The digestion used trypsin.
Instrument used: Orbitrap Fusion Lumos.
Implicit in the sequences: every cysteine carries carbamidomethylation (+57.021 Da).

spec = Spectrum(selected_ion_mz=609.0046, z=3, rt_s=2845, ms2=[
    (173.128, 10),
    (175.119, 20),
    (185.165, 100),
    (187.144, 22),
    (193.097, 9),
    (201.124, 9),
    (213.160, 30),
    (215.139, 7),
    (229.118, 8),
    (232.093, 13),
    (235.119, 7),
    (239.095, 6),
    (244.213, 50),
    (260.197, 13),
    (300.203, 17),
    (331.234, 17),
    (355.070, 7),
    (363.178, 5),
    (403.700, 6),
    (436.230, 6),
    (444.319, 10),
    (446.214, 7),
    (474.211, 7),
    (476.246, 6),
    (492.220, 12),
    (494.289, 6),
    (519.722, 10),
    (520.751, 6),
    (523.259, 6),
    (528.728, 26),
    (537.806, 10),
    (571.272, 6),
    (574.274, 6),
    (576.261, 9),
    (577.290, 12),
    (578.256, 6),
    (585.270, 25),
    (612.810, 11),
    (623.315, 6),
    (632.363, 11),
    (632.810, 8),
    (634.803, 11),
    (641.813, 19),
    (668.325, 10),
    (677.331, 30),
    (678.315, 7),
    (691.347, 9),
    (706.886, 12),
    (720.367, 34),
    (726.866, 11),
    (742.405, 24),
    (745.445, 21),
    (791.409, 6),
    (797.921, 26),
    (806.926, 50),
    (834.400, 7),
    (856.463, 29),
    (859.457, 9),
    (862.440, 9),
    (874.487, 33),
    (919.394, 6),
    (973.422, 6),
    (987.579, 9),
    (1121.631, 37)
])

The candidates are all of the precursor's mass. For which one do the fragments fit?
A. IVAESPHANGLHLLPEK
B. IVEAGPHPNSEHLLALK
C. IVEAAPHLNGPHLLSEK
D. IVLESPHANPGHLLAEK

B fits best.

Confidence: firm, 99%
Ions assigned: 185.17 (a2) | 213.16 (b2) | 260.20 (y2) | 331.23 (y3) | 363.18 (AGPH internal) | 444.32 (y4) | 446.21 (PHPN internal) | 634.80 (b12^2) | 691.35 (b13^2) | 706.89 (y13^2) | 742.41 (y14^2) | 797.92 (y15-18^2) | 806.93 (y15^2) | 856.46 (y16^2) | 1121.63 (y10)
Likely interfering peptide: SGSLELDELKK, 2+, precursor 609.83. Ions: 232.09 (b3) | 632.36 (y5) | 745.45 (y6) | 874.49 (y7) | 987.58 (y8)